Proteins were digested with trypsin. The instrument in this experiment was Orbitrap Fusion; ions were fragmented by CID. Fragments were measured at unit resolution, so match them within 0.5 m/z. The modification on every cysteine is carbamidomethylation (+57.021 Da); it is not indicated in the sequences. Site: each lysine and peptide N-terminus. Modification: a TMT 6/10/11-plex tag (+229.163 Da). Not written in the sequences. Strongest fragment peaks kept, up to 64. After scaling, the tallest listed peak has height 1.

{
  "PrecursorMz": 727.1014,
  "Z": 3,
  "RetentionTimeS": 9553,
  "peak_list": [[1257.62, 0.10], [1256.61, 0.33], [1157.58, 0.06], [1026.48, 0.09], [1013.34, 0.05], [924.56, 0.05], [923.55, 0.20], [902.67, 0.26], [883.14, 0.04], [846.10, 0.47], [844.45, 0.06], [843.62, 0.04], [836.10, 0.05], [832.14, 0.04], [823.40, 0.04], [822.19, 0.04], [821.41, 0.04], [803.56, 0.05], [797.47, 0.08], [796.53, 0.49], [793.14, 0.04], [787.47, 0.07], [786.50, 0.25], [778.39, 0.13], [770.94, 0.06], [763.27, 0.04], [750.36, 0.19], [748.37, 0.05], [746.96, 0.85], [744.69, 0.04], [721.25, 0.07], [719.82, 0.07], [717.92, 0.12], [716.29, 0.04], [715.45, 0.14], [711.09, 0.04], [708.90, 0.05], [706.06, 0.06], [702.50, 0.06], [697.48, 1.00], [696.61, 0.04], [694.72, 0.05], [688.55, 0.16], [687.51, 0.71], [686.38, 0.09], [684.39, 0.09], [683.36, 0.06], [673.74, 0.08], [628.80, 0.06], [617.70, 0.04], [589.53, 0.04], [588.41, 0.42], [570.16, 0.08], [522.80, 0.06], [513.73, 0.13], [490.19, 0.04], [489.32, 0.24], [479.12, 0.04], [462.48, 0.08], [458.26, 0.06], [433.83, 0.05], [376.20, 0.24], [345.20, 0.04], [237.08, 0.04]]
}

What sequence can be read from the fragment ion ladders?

Neutral precursor mass: 2178.282 Da, from m/z 727.1014 at charge 3+.

y series, C-terminal residue first, counted from water plus a proton (19.018):
y1 376.20: +357.18 = K(+229.16)
y2 489.32: +113.12 = L/I
y3 588.41: +99.09 = V
y4 687.51: +99.10 = V
y5 786.50: +98.99 = V
y6 923.55: +137.05 = H
Interval from the last y ion to the full peptide (MH+): 1255.74 = an unassigned stretch

b series (read from the N-terminus; start 1.007, a proton):
b1 345.20: +344.19 = D with the terminal +229.16
b2 458.26: +113.06 = L/I
b4 684.39: +226.13 = a gap that could be E + P, or L/I + L/I
b5 844.45: +160.06 = C(+57.02)
b 1157.58: +313.13 = an unassigned stretch
b 1256.61: +99.03 = V

The steps fix DL[gap 226.13]C[gap 313.13]VHVVVLK, where a mass stands for residues that they leave open. I and L are not distinguished.

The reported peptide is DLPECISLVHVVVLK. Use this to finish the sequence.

The gap of 226.13 is PE, calculated 226.095.
The gap of 313.13 is ISL, calculated 313.200.
The peptide's calculated mass is 2178.285 Da.

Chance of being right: 0.99
What each peak is: 697.48 is b10(2+), 746.96 is b11(2+), 687.51 is y4, 796.53 is b12(2+), 846.10 is b13(2+), 588.41 is y3, 1256.61 is b9, 902.67 is b14(2+), 786.50 is y5, 376.20 is y1, 489.32 is y2, 923.55 is y6, 688.55 is y4 M+1, 513.73 is b7-H2O(2+), 1257.62 is b9 M+1, 1026.48 is b7-H2O, 684.39 is b4, 462.48 is y6(2+), 522.80 is b7(2+), 628.80 is b9(2+), 1157.58 is b8, 844.45 is b5, 458.26 is b2, 748.37 is y11(2+), 924.56 is y6 M+1, 589.53 is y3 M+1, 490.19 is y2 M+1, 345.20 is b1